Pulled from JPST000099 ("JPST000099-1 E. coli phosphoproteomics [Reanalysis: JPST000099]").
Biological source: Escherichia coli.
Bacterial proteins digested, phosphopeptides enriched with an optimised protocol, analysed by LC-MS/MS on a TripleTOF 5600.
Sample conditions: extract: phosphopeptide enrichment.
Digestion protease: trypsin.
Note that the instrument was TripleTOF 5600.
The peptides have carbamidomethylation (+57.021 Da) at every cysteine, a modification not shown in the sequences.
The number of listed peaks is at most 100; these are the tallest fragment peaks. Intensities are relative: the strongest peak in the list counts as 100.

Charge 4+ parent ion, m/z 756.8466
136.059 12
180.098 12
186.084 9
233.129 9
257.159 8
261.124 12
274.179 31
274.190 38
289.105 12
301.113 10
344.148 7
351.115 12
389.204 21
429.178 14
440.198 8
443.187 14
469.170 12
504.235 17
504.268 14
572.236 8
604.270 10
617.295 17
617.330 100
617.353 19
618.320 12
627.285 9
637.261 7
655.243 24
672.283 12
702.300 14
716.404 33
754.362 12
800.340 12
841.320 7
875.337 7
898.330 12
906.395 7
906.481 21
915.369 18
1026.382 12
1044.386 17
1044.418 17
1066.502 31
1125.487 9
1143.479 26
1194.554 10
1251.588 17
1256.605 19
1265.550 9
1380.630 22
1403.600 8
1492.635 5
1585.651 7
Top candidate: QGDQGWQDEVLM[+15.9949]IQEGQCW[+3.9949]VIDDVR
Est. probability: 90%
Modifications: oxidation on M12 and oxidation to kynurenine on W19
Chemical formula: C127H194N36O46S2
Calculated mass: 3023.3389 Da
Matched intensity: 62%
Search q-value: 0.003
Organism: Escherichia coli
Measured neutral mass: 3023.357 Da
Peaks accounted for: 186.084 [b2] | 257.159 [y2-NH3] | 274.190 [y2] | 301.113 [b3] | 344.148 [int(DEV)] | 351.115 [int(CW[+3.9949])] | 429.178 [b4] | 469.170 [b5-NH3] | 504.235 [y4] | 617.295 [y10-H2O++] | 617.330 [y5] | 655.243 [b6-NH3] | 672.283 [b6] | 716.404 [y6] | 800.340 [b7] | 898.330 [b8-NH3] | 906.481 [y7] | 915.369 [b8] | 1026.382 [b9-H2O] | 1044.386 [b9] | 1066.502 [y8] | 1125.487 [b10-H2O] | 1143.479 [b10] | 1194.554 [y9] | 1251.588 [y10] | 1380.630 [y11] | 1403.600 [b12]